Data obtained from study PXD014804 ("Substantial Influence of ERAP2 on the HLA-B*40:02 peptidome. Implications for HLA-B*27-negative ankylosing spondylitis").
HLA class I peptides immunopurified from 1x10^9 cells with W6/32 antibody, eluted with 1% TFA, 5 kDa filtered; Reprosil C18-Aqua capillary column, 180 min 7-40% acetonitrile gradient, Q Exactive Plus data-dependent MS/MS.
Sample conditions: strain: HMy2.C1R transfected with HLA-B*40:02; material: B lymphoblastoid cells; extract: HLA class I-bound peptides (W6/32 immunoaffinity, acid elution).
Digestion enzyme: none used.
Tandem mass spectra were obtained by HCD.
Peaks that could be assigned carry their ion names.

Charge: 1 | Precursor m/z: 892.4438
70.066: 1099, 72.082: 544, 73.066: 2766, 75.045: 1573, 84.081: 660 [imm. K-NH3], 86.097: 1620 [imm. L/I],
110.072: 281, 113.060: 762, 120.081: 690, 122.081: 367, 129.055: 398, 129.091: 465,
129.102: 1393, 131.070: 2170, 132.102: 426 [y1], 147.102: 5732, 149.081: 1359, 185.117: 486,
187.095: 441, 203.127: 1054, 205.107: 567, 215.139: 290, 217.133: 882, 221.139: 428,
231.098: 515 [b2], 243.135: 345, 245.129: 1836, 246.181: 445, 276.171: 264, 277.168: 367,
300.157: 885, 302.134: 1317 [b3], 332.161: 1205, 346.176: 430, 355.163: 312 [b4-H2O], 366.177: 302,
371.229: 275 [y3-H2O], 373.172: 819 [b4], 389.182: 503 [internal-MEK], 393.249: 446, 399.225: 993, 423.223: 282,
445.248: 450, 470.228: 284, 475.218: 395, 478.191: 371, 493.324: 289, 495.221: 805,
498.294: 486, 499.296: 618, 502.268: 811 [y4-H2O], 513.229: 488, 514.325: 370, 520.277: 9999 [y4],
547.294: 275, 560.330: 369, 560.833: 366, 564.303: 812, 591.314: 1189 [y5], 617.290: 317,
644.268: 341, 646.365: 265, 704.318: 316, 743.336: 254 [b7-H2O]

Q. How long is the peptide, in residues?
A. The peptide is 8 residues long.

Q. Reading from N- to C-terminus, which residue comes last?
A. That is leucine or isoleucine (L/I).

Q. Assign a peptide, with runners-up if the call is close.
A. TEAAMEKL (95%)